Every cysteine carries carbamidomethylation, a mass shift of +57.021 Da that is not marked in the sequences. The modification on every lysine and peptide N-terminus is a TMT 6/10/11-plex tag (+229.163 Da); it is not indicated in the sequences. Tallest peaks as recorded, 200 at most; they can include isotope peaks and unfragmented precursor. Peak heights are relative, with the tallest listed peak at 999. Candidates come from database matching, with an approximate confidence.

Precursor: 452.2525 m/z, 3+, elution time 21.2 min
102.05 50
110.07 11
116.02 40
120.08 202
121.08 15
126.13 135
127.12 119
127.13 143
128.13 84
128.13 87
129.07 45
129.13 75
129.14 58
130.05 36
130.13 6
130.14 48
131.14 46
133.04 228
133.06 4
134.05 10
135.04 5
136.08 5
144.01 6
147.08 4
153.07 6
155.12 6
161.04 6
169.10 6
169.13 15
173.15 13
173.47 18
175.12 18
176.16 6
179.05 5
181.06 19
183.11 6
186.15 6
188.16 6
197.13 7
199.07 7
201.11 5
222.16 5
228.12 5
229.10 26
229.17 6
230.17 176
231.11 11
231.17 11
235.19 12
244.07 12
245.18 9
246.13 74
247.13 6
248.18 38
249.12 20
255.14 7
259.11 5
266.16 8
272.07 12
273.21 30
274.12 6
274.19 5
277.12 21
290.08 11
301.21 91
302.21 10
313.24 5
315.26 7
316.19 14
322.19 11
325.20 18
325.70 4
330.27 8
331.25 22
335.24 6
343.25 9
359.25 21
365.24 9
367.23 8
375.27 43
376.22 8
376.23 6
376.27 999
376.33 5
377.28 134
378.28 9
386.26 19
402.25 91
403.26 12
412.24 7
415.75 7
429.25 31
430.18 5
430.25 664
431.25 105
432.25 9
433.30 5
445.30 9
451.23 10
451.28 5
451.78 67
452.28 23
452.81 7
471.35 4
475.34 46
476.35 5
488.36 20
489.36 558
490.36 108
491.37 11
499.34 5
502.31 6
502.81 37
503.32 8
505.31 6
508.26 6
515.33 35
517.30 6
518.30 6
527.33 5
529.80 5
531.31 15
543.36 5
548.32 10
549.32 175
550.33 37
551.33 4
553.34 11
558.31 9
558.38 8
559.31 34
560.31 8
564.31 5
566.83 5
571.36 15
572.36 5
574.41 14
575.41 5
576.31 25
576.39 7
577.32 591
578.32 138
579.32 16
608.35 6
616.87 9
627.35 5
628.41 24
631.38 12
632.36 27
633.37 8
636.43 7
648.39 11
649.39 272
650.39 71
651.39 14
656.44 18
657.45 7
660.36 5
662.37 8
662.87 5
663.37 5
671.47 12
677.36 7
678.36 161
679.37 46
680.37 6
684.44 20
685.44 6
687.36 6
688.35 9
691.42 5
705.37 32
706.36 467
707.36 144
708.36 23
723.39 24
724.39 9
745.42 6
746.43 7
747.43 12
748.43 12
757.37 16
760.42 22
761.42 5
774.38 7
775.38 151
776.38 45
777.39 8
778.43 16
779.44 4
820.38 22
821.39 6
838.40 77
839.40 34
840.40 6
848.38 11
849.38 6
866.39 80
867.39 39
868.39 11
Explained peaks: 376.27 [y1 +K]; 489.36 [y2 +L]; 245.18 [y2++]; 649.39 [y3 +C]; 325.20 [y3++]; 778.43 [y4 +E]; 301.21 [b1 +A]; 430.25 [b2 +E]; 577.32 [b3 +F]; 706.36 [b4 +E]; 866.39 [b5 +C]; 359.25 [y1-NH3]; 471.35 [y2-H2O]; 631.38 [y3-H2O]; 632.36 [y3-NH3]; 760.42 [y4-H2O]; 412.24 [b2-H2O]; 559.31 [b3-H2O]; 688.35 [b4-H2O]; 848.38 [b5-H2O]; 273.21 [a1]; 402.25 [a2]; 549.32 [a3]; 678.36 [a4]; 838.40 [a5]; 246.13 [int. CL-CO]; 249.12 [int. EF-CO]; 259.11 [int. EF-H2O]; 272.07 [int. EC-H2O]; 274.12 [int. CL]; 277.12 [int. EF]; 290.08 [int. EC]; 102.05 [imm. E]; 120.08 [imm. F]; 133.04 [imm. C(cam)]; 230.17 [intact tag]; 126.13 [reporter]; 127.12 [reporter]; 127.13 [reporter]; 128.13 [reporter]; 128.13 [reporter]; 129.13 [reporter]; 129.14 [reporter]; 130.13 [reporter]; 130.14 [reporter]; 131.14 [reporter]; 121.08 [imm. F isotope]; 134.05 [imm. C(cam) isotope]; 231.17 [intact tag isotope]; 247.13 [int. CL-CO isotope]; 302.21 [b1 isotope]; 325.70 [y3++ isotope]; 377.28 [y1 isotope]; 378.28 [y1 2nd isotope]; 403.26 [a2 isotope]; 431.25 [b2 isotope]; 432.25 [b2 2nd isotope]; 490.36 [y2 isotope]; 491.37 [y2 2nd isotope]; 550.33 [a3 isotope]; 551.33 [a3 2nd isotope]; 560.31 [b3-H2O isotope]; 578.32 [b3 isotope]; 579.32 [b3 2nd isotope]; 633.37 [y3-NH3 isotope]; 650.39 [y3 isotope]; 651.39 [y3 2nd isotope]; 679.37 [a4 isotope]; 680.37 [a4 2nd isotope]; 707.36 [b4 isotope]; 708.36 [b4 2nd isotope]; 761.42 [y4-H2O isotope]; 779.44 [y4 isotope]; 839.40 [a5 isotope]; 840.40 [a5 2nd isotope]; 849.38 [b5-H2O isotope]; 867.39 [b5 isotope]; 868.39 [b5 2nd isotope]
Putative peptide: AEFECLK
Probability: 99%
Mass error: -0.8 ppm; Backbone bonds with an ion: 6 of 6; Taxon: Chaetomium thermophilum; Measured neutral mass: 1353.736 Da; Residues whose order the peaks leave open: none

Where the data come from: The sample was sourced from Thermochaetoides thermophila. Sample conditions: strain: CGMCC 3.17990; material: mycelium; medium: CCM medium; time: 3 days growth; temperature: 30, 50 and 55 °C mixed in one TMT set; fraction: 14. Cleaved with trypsin. Spectra were acquired by HCD fragmentation; the instrument was Q Exactive Plus.